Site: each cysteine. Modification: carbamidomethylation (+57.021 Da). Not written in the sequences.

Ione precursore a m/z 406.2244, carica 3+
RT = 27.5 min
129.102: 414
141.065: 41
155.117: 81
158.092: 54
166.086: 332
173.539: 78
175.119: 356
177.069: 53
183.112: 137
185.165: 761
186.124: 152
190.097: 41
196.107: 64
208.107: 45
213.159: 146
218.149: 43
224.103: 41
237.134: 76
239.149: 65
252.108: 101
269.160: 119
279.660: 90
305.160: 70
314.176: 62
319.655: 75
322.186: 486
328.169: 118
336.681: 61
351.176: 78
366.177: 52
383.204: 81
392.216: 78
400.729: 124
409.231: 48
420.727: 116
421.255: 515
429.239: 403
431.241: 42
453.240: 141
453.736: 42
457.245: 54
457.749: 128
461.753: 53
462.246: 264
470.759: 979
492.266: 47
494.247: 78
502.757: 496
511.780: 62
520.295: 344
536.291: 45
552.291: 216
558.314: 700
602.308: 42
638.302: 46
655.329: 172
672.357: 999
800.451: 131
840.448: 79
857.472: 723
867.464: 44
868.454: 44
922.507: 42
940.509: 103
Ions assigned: 672.36: y5, 470.76: y8-CH4SO++, 185.17: a2, 857.47: y7, 558.31: y4, 421.26: y3, 502.76: y8++, 322.19: y2, 429.24: y7++, 175.12: y1, 520.30: y9-CH4SO++, 552.29: y9++, 655.33: y5-NH3, 186.12: int(GK), 213.16: b2, 800.45: y6, 400.73: y6++, 328.17: y5-NH3++, 420.73: y7-NH3++, 940.51: y8-CH4SO, 252.11: int(NH), 279.66: y4++, 840.45: y7-NH3, 494.25: y8-NH3++, 351.18: int(NHV), 392.22: y6-NH3++, 237.13: int(HV), 305.16: y2-NH3, 336.68: y5++, 158.09: y1-NH3
Matches: {"IVM(ox)GKNHVFR": "confident"}
Modifications: oxidation on M3 | Monoisotopic mass: 1215.6546 Da | Error: -2.7 ppm | Protein match: Kinesin-like protein KIF1C (KIF1C, O43896) | Location: 587-596 | Species: Homo sapiens

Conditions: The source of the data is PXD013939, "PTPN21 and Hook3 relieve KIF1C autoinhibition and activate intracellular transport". Sample origin: Homo sapiens. Purified KIF1C-GFP (with or without PTPN21-FERM) crosslinked with BS3 or EDC/sulfo-NHS, quenched, reduced, alkylated, trypsin digested, C18 stage-tip desalted; nano LC-MS/MS on Orbitrap Fusion, HCD, top speed mode. Experimental condition: material: purified recombinant KIF1C-GFP; treatment: none (KIF1C alone); salt: 150 mM NaCl. The digest was prepared with trypsin. Mass spectrometer: Orbitrap Fusion.